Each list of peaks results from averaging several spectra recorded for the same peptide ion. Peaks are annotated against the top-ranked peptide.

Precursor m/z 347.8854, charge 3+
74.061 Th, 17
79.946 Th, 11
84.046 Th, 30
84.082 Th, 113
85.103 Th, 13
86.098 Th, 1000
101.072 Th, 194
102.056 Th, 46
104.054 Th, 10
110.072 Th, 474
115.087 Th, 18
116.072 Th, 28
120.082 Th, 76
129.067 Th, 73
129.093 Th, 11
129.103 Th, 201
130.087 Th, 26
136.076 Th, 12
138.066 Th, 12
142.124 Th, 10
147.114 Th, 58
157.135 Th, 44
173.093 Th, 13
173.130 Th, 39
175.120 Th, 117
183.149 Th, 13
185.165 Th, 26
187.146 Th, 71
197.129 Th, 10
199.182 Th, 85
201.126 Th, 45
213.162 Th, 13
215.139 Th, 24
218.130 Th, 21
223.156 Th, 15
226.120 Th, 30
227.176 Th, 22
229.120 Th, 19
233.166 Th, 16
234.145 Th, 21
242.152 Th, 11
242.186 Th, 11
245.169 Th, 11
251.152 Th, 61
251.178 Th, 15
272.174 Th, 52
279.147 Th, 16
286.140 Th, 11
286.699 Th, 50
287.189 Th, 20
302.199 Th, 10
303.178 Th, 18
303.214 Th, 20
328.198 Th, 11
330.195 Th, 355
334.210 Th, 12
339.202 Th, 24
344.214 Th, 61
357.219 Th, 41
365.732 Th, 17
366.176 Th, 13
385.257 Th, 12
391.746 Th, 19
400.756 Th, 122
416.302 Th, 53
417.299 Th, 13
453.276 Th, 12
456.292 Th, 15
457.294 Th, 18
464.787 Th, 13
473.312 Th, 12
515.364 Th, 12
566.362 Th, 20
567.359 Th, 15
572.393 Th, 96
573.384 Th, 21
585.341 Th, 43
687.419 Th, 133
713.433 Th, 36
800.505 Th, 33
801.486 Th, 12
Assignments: 175.12 is y1 +R, 303.21 is y2 +K, 416.30 is y3 +I, 572.39 is y5 +GV, 286.70 is y5++, 687.42 is y6 +N(deam), 344.21 is y6++, 800.51 is y7 +L, 400.76 is y7++, 457.29 is y8++ +I, 129.07 is b2 +GA, 242.15 is b3 +I, 101.07 is a2, 185.17 is int. VI-CO, 199.18 is int. IL-CO, 201.13 is int. LN(deam)-CO, 213.16 is int. VI, 227.18 is int. IL, 229.12 is int. LN(deam), 242.19 is int. IK, 286.14 is int. LN(deam)G, 84.08 is immonium K-NH3, 86.10 is immonium L/I, 417.30 is y3 13C
Proposed peptide: GAILN(deam)GVIKR (99%)
Mods: deamidation on N5
Formula: C46H84N14O13
Share of listed intensity explained: 51%
Bonds covered: 7 of 9
Source protein: Tyrosine-protein kinase etk (etk, P38134)
Residues: 697-706

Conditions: Sample origin: Escherichia coli. Peptide fragmentation: HCD.